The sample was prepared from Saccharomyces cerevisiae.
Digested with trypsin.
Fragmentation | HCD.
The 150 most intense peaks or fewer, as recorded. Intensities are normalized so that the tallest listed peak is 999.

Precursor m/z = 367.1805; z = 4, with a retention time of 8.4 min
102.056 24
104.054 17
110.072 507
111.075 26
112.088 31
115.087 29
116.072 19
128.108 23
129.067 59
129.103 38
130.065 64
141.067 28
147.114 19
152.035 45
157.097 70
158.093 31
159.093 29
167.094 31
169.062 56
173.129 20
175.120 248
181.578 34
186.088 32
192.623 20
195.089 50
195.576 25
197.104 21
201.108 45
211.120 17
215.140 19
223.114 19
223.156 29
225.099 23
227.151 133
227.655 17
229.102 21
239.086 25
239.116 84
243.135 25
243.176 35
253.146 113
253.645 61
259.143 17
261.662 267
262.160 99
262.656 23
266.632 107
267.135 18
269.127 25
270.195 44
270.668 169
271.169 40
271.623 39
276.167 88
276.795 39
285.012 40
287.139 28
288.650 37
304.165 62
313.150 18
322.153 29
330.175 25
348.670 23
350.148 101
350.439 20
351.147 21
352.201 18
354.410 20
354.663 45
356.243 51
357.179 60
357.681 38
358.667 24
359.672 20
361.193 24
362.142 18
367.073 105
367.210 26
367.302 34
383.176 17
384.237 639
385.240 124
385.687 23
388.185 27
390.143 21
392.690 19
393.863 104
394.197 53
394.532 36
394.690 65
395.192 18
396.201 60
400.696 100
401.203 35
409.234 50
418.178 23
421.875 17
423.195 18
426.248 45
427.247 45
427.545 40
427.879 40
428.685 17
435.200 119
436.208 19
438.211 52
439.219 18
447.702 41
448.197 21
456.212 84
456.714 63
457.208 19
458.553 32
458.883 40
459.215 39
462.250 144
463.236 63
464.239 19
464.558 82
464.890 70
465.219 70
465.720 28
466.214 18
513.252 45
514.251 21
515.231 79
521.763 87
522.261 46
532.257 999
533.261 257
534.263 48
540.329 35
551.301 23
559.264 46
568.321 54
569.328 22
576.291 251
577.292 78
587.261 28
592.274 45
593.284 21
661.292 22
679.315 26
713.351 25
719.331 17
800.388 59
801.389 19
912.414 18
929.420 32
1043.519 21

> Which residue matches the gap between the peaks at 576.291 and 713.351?
Gap of 137.060 observed, consistent with residue mass 137.059 for histidine (H).

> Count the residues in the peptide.
12 residues in total.

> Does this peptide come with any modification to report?
No modification to report.

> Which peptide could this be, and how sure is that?
GQTHIESHNWTR - 99%

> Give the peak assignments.
102.056 [E immonium] | 110.072 [H immonium] | 111.075 [H immonium isotope] | 112.088 [R-NH3 immonium] | 158.093 [a2] | 159.093 [W immonium] | 169.062 [b2-NH3] | 175.120 [y1] | 186.088 [b2] | 223.114 [y3-NH3 2+] | 259.143 [a3] | 269.127 [b3-H2O] | 276.167 [y2] | 287.139 [b3] | 288.650 [y4 2+] | 348.670 [y5-NH3 2+] | 352.201 [int(THI)] | 357.179 [y5 2+] | 357.681 [y5 2+ isotope] | 393.863 [y9 3+] | 394.197 [y9 3+ isotope] | 394.532 [y9 3+ 2nd isotope] | 400.696 [y6 2+] | 427.545 [y10 3+] | 427.879 [y10 3+ isotope] | 456.212 [y7-H2O 2+] | 456.714 [y7-H2O 2+ isotope] | 462.250 [y3] | 465.219 [y7 2+] | 465.720 [y7 2+ isotope] | 513.252 [y8-NH3 2+] | 521.763 [y8 2+] | 522.261 [y8 2+ isotope] | 559.264 [y4-NH3] | 576.291 [y4] | 577.292 [y4 isotope] | 587.261 [b10-NH3 2+] | 713.351 [y5] | 800.388 [y6] | 801.389 [y6 isotope] | 929.420 [y7]

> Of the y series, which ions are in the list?
y1, y2, y3, y4, y5, y6, y7, y8, y9 and y10.

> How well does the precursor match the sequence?
The m/z calculates to 367.1787, so the error is +4.8 ppm.

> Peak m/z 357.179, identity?
Ion: y5 2+. m/z: 357.179. Corresponds to the last 5 residues (HNWTR), charge 2+.